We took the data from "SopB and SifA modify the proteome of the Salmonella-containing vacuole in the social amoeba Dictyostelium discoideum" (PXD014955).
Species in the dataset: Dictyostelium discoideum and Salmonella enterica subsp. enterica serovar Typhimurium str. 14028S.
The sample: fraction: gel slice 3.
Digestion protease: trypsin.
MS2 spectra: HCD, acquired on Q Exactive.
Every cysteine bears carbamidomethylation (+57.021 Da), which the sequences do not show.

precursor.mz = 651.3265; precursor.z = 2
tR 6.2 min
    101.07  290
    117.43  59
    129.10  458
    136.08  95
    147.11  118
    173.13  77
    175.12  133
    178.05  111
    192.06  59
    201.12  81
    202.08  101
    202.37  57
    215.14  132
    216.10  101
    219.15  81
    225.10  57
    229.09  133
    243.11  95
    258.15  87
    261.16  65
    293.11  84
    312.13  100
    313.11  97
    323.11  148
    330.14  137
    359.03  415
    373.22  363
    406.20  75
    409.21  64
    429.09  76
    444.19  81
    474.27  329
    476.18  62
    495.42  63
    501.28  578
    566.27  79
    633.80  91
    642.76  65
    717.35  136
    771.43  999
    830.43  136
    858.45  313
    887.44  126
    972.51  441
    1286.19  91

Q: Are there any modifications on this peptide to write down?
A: No modifications to list.

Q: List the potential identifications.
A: NSQNSPSITPTR (very strong)

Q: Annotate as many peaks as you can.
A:
101.07: immonium Q
173.13: int SI-CO
175.12: y1
201.12: int SI
202.08: b2
215.14: int IT
216.10: int SQ
243.11: int QN
312.13: b3-H2O
313.11: b3-NH3
330.14: b3
373.22: y3
444.19: b4
474.27: y4
771.43: y7
972.51: y9

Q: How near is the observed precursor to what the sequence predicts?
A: m/z calculated: 651.3258. Resulting error: +1.0 ppm.

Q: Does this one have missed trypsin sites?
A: It has none.

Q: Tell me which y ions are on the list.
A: y1, y3, y4, y7 and y9.